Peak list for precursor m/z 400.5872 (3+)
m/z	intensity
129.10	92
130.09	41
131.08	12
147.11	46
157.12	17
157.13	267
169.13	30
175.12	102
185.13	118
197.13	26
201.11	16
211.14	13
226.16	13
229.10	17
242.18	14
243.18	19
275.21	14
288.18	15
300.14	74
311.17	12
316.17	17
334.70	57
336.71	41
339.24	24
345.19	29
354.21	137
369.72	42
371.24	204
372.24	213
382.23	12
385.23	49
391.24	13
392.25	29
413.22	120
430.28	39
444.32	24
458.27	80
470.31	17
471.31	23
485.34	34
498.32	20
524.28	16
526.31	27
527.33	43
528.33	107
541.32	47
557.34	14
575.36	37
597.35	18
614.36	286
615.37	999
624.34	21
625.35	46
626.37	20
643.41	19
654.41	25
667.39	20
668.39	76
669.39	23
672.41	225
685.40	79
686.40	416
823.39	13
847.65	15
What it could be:
1. RTSLVSAPLKK 0.90
Modified residues: none | Theoretical neutral mass: 1198.7398 Da | Explained intensity: 10% | Backbone bonds with an ion: 6 of 10 | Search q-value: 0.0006 | Measured neutral mass: 1198.740 Da | Stretches of unproven order: R1-S3, S6-A7, P8-L9
Peak assignments:
129.10 → y1-H2O
130.09 → y1-NH3
147.11 → y1
243.18 → y4²⁺
275.21 → y2
345.19 → b3
430.28 → a4
458.27 → b4
485.34 → y4
527.33 → b10²⁺
557.34 → b5
626.37 → b6-H2O
643.41 → y6

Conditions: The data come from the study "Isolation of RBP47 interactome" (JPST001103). The sample was taken from Arabidopsis thaliana. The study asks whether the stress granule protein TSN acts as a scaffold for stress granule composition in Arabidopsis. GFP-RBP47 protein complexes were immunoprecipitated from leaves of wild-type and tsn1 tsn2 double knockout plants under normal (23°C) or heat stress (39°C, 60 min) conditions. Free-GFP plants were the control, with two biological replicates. Conditions of this sample: material: leaf; extract: anti-GFP immunoprecipitate, on-bead tryptic digest. Proteins were proteolysed with trypsin. Mass spectrometer used: LTQ Orbitrap.